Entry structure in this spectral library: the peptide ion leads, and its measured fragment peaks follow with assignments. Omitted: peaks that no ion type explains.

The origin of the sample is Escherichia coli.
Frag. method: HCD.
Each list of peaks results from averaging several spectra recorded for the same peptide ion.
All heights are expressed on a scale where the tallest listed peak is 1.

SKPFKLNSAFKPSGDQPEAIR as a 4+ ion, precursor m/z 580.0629
175.120:0.24 "y1"
198.125:0.19 "b2-H2O"
216.136:0.45 "b2"
217.136:0.41 "internal-PF-CO"
245.131:0.24 "internal-PF"
276.173:0.26 "internal-FK"
293.173:0.32 "y5^2"
359.242:0.23 "y3"
535.271:0.39 "y10^2"
585.340:0.86 "y5"
620.003:0.18 "y17^3"
696.373:0.30 "y6-NH3"
701.377:0.59 "y19^3"
713.400:0.29 "y6"
808.910:0.26 "y15^2"
865.453:0.33 "y16^2"
868.423:0.33 "y8-NH3"
929.499:0.27 "y17^2"
972.481:0.18 "y9"
1069.535:1.00 "y10"
How sure: 99%

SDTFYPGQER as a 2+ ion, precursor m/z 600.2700
120.081:0.08 "F immonium"
136.076:0.09 "Y immonium"
175.071:0.04 "a2"
175.119:0.06 "y1"
203.066:0.11 "b2"
217.081:0.01 "internal-DT"
221.128:0.10 "internal-TF-CO"
231.113:0.02 "internal-TF-H2O"
249.123:0.08 "internal-TF"
258.108:0.02 "internal-QE"
276.119:0.02 "a3"
283.142:0.05 "internal-PGQ"
286.103:0.22 "b3-H2O"
293.651:0.07 "y5^2"
304.114:0.18 "b3"
311.139:0.01 "internal-FY"
375.182:0.03 "y6^2"
423.189:0.03 "a4"
433.171:0.08 "b4-H2O"
451.182:0.03 "b4"
489.242:0.06 "y4"
569.271:0.06 "y5-NH3"
586.294:1.00 "y5"
596.232:0.01 "b5-H2O"
731.346:0.02 "y6-H2O"
732.335:0.02 "y6-NH3"
749.357:0.35 "y6"
896.425:0.13 "y7"
997.474:0.05 "y8"
How sure: 99%

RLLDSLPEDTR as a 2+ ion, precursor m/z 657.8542
157.109:0.04 "y1-H2O"
158.093:0.05 "y1-NH3"
175.119:0.18 "y1"
183.150:0.06 "internal-LP-CO"
211.145:0.03 "internal-LP"
227.102:0.02 "internal-PE"
259.140:0.04 "y2-NH3"
276.167:1.00 "y2"
342.132:0.03 "internal-PED"
383.277:0.02 "b3"
391.195:0.03 "y3"
481.278:0.05 "b4-NH3"
498.305:0.26 "b4"
585.336:0.02 "b5"
600.261:0.02 "y5-NH3"
617.289:0.02 "y5"
648.849:0.03 "parent-H2O^2"
649.345:0.08 "parent-NH3^2"
670.424:0.02 "a6"
698.421:0.05 "b6"
817.406:0.14 "y7"
924.519:0.04 "b8"
1022.519:0.04 "b9-NH3"
1039.546:0.34 "b9"
1045.514:0.02 "y9"
1158.600:0.03 "y10"
How sure: 99%